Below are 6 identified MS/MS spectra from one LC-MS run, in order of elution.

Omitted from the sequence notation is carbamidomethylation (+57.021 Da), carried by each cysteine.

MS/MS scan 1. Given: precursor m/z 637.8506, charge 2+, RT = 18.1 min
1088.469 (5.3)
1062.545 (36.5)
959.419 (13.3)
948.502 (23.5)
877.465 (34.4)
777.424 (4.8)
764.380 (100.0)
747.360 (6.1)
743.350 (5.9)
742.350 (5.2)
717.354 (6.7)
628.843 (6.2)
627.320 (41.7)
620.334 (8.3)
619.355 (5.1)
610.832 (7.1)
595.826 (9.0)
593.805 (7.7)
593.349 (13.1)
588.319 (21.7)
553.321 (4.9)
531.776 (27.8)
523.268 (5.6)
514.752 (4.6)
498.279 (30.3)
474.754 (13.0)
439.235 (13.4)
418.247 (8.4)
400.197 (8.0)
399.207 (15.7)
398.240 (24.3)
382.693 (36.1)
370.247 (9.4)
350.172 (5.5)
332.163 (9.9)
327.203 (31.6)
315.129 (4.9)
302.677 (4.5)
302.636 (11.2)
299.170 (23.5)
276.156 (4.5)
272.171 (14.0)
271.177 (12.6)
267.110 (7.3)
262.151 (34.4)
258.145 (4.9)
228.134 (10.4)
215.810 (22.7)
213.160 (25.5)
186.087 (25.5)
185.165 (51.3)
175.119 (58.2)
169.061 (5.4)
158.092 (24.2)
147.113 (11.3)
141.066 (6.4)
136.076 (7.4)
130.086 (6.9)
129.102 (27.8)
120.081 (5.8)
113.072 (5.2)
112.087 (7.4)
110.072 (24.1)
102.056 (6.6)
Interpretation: VLNALHEVHSR
Est. probability: 0.99
Calculated monoisotopic mass: 1273.6891 Da; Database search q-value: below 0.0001; From protein: glutamine--fructose-6-phosphate transaminase (isomerizing) (EmuJ_000097800, A0A087VYF2); Residues: 627-637
Peak labels: 102.056: imm. E, 110.072: imm. H, 112.087: imm. R-17, 158.092: y1-17, 175.119: y1, 185.165: a2, 186.087: internal-NA, 213.160: b2, 228.134: internal-LN, 262.151: y2, 267.110: internal-HE, 299.170: internal-LNA, 327.203: b3, 370.247: a4, 382.693: y6^2, 398.240: b4, 399.207: y3, 439.235: y7^2, 474.754: y8^2, 498.279: y4, 523.268: y9-17^2, 531.776: y9^2, 588.319: y10^2, 627.320: y5, 628.843: parent-18^2, 747.360: y6-17, 764.380: y6, 777.424: b7, 877.465: y7, 948.502: y8, 1062.545: y9

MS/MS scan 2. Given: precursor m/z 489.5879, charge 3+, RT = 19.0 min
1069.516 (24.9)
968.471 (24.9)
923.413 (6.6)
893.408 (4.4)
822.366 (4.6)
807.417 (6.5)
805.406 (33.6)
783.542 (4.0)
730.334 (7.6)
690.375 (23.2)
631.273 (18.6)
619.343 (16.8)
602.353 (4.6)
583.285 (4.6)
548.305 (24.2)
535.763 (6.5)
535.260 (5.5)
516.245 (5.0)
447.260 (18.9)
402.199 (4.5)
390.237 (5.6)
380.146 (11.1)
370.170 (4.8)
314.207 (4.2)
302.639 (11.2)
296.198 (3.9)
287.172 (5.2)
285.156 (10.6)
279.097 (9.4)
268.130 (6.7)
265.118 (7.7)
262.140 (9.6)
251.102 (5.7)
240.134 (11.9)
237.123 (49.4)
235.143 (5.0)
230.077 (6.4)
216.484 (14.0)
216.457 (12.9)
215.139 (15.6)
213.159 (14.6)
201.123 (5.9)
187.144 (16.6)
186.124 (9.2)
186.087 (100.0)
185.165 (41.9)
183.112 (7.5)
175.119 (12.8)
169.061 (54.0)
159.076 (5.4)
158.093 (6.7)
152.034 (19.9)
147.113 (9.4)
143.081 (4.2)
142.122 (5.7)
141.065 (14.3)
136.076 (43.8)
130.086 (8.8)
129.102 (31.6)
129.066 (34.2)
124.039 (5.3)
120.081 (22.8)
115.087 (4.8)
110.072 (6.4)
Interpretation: GQVITYDAATGKDK
Est. probability: 0.99
Calculated monoisotopic mass: 1465.7413 Da; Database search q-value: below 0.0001
Peak labels: 115.087: internal-AA-28, 129.102: y1-18, 130.086: y1-17, 136.076: imm. Y, 141.065: internal-TG-18, 143.081: internal-AA, 147.113: y1, 158.093: a2, 159.076: internal-TG, 169.061: b2-17, 185.165: internal-VI-28, 186.087: b2, 186.124: internal-GK, 187.144: internal-IT-28, 213.159: internal-VI, 215.139: internal-IT, 237.123: internal-TY-28, 251.102: internal-YD-28, 262.140: y2, 265.118: internal-TY, 268.130: b3-17, 279.097: internal-YD, 285.156: b3, 287.172: internal-TGK, 296.198: internal-VIT-18, 314.207: internal-VIT, 380.146: internal-TYD, 390.237: y3, 402.199: internal-TGKD, 447.260: y4, 535.260: y10^2, 535.763: y10^2 M+1, 548.305: y5, 583.285: y11-17^2, 619.343: y6, 690.375: y7, 805.406: y8, 968.471: y9, 1069.516: y10

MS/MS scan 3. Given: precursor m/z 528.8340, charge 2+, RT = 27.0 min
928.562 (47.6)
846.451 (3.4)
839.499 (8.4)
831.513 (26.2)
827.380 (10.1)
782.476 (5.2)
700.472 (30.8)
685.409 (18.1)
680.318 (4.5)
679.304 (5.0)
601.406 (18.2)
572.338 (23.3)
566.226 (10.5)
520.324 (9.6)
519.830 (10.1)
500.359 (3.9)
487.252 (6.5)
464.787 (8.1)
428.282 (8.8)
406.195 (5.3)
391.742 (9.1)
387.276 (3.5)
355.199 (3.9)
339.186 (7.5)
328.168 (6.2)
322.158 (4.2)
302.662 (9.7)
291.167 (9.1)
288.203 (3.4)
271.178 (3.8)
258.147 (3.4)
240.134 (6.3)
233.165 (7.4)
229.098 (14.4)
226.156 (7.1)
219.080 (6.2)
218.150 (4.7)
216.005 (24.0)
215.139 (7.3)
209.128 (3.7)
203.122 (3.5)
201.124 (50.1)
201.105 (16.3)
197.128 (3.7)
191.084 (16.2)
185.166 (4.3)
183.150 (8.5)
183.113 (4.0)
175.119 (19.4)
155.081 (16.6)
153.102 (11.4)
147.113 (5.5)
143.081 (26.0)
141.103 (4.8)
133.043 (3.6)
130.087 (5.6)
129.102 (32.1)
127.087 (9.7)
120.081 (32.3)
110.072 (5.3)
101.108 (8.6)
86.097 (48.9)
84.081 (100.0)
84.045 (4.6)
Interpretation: KPMVTLVIR
Est. probability: 0.99
Calculated monoisotopic mass: 1055.6525 Da; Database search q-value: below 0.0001; From protein: T-complex protein 1 subunit theta (EmuJ_000683800, A0A068YAT9); Residues: 370-378
Peak labels: 84.081: imm. K-17, 86.097: imm. L/I, 101.108: a1, 175.119: y1, 209.128: b2-17, 226.156: b2, 271.178: y2-17, 288.203: y2, 328.168: internal-PMV, 339.186: b3-18, 387.276: y3, 464.787: y8^2, 500.359: y4, 519.830: parent-18^2, 520.324: parent-17^2, 601.406: y5, 700.472: y6, 831.513: y7, 928.562: y8

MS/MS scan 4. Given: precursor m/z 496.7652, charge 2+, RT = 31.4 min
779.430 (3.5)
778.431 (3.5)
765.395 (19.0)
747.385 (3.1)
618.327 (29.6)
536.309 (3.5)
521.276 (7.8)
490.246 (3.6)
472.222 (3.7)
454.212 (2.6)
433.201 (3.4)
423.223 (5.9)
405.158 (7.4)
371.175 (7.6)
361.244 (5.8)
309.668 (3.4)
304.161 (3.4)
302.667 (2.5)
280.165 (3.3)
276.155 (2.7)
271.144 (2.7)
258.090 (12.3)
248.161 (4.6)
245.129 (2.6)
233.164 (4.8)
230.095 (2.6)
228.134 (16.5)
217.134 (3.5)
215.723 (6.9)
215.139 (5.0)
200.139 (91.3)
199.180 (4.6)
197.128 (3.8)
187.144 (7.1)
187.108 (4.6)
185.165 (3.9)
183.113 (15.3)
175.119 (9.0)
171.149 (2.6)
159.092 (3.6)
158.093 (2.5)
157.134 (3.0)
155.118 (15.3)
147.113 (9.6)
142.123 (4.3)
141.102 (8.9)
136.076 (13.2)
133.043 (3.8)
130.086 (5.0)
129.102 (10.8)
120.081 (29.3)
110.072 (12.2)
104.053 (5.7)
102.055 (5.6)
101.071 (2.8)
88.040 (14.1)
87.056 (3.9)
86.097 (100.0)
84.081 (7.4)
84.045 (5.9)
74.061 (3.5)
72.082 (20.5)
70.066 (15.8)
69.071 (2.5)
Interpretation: NIFPCLTK
Est. probability: 0.99
Calculated monoisotopic mass: 991.5161 Da; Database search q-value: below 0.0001; From protein: UDP-glucose 4-epimerase (EmuJ_000984800, A0A068YIL7); Residues: 206-213
Peak labels: 70.066: imm. P, 74.061: imm. T, 84.081: imm. K-17, 86.097: imm. L/I, 87.056: a1, 120.081: imm. F, 129.102: y1-18, 130.086: y1-17, 133.043: imm. C(cam), 147.113: y1, 187.144: internal-LT-28, 197.128: internal-LT-18, 200.139: a2, 215.139: internal-LT, 217.134: internal-FP-28, 228.134: b2, 230.095: internal-PC-28, 245.129: internal-FP, 248.161: y2, 258.090: internal-PC, 309.668: y5^2, 361.244: y3, 371.175: internal-PCL, 405.158: internal-FPC, 472.222: internal-PCLT, 521.276: y4, 618.327: y5, 747.385: y6-18, 765.395: y6

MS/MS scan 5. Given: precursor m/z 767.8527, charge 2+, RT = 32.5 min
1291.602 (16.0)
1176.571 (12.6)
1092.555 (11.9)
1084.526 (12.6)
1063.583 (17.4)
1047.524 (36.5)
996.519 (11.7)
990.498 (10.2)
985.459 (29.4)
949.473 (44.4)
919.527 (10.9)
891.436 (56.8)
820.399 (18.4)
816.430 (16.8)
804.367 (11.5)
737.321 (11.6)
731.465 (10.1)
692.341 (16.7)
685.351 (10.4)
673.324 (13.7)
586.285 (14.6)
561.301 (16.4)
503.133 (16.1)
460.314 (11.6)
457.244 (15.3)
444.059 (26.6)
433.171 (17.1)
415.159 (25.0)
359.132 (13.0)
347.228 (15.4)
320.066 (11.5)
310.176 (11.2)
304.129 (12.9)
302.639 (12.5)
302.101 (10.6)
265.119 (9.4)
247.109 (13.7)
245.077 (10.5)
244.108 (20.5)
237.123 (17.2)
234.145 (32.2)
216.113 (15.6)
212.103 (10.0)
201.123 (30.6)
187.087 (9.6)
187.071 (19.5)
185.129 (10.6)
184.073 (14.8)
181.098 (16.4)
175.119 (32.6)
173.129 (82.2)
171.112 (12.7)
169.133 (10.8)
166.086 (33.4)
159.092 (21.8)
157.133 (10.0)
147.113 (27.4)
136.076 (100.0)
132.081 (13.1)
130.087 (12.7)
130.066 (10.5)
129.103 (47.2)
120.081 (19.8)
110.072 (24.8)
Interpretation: GWDEGVAQMSLGER
Est. probability: 0.99
Calculated monoisotopic mass: 1533.6882 Da; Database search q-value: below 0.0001; From protein: peptidylprolyl isomerase (EmuJ_000334550, A0A068XXR5); Residues: 58-71
Peak labels: 159.092: imm. W, 175.119: y1, 216.113: a2, 244.108: b2, 302.101: internal-DEG, 359.132: b3, 457.244: y4-17, 561.301: y5, 692.341: y6, 820.399: y7, 891.436: y8, 990.498: y9, 1047.524: y10, 1176.571: y11, 1291.602: y12

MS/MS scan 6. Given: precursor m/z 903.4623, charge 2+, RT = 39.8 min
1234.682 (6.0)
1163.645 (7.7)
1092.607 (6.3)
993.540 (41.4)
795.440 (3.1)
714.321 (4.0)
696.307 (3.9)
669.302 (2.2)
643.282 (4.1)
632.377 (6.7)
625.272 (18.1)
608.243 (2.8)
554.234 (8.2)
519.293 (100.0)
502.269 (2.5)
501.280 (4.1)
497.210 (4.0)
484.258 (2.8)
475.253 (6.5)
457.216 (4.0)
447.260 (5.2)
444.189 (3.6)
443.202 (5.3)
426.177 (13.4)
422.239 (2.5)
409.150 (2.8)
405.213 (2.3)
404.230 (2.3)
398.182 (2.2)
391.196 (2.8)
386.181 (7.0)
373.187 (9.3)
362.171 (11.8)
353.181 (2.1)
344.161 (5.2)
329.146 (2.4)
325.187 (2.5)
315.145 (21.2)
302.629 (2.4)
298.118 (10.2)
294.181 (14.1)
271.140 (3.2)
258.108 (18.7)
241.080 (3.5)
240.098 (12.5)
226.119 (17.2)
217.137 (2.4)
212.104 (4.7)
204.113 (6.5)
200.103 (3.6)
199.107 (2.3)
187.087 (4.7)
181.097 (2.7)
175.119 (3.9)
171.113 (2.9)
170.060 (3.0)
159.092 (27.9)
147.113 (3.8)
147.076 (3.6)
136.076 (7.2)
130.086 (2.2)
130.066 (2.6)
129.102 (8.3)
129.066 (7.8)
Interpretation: EQWQAAVPTYIPQFK
Est. probability: 0.99
Calculated monoisotopic mass: 1804.9148 Da; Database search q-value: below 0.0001; From protein: Epidermal growth factor receptor kinase (EmuJ_000099700, A0A087VYN4); Residues: 410-424
Peak labels: 129.102: y1-18, 130.086: y1-17, 136.076: imm. Y, 147.113: y1, 159.092: imm. W, 171.113: internal-AV, 181.097: internal-PT-18, 199.107: internal-PT, 200.103: internal-QA, 226.119: internal-PQ, 240.098: b2-18, 241.080: b2-17, 258.108: b2, 271.140: internal-QAA, 294.181: y2, 315.145: internal-QW, 344.161: internal-PTY-18, 362.171: internal-PTY, 373.187: internal-PQF, 386.181: internal-WQA, 404.230: y3-18, 405.213: y3-17, 422.239: y3, 426.177: b3-18, 443.202: internal-QWQ, 444.189: b3, 457.216: internal-WQAA, 475.253: internal-PTYI, 501.280: y4-18, 502.269: y4-17, 519.293: y4, 554.234: b4-18, 625.272: b5-18, 632.377: y5, 643.282: b5, 696.307: b6-18, 714.321: b6, 795.440: y6, 993.540: y8, 1092.607: y9, 1163.645: y10, 1234.682: y11

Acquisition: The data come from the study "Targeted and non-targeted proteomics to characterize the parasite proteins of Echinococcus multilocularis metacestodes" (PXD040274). The sample was sourced from Echinococcus multilocularis. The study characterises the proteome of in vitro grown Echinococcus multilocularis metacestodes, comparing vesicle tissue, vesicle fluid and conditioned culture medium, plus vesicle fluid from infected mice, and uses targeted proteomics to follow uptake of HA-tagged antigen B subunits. Protein digestion was performed with trypsin. The method of fragmentation was HCD.